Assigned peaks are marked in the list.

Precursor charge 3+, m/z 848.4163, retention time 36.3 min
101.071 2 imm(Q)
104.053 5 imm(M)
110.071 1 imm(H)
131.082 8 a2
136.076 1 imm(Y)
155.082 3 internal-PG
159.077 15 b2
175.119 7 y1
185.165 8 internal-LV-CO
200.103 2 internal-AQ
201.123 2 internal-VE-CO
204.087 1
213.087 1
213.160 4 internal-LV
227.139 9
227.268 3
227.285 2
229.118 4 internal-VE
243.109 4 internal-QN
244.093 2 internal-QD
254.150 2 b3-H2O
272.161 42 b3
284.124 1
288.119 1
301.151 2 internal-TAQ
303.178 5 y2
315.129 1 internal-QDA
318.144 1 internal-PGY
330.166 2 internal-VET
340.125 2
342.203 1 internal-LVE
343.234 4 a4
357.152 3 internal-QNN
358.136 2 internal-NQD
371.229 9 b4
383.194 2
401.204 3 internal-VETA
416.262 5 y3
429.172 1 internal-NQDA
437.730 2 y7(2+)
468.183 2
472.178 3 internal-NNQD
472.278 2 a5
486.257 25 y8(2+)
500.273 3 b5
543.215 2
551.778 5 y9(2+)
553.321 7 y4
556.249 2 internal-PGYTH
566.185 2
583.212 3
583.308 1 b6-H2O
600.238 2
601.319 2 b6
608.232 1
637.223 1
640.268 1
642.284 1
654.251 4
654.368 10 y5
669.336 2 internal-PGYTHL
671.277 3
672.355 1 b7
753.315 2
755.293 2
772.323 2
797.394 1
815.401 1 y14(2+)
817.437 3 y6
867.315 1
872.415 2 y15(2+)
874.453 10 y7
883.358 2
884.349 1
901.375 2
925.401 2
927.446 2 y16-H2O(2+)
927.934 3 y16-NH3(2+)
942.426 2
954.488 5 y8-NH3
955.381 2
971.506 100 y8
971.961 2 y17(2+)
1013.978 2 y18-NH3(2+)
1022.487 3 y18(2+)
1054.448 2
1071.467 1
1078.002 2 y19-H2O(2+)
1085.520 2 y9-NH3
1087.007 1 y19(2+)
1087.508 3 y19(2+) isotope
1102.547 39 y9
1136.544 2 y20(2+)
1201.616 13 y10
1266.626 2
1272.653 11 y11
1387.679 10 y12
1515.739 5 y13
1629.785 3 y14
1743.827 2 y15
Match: SALVETAQNNQDAVMPGYTHLQR
P(correct): 0.99
Alternative assignments: nothing close
Modified residues: none | Elemental formula: C107H171N33O37S | Calculated monoisotopic mass: 2542.2234 Da | Precursor error: +1.4 ppm | Explained intensity: 86% | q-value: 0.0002 | Measured neutral mass: 2542.227 Da | Specificity: one end was not made by the enzyme | Order taken from the database: S1-A2

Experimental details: The protease here was trypsin. How were the ions fragmented? By HCD.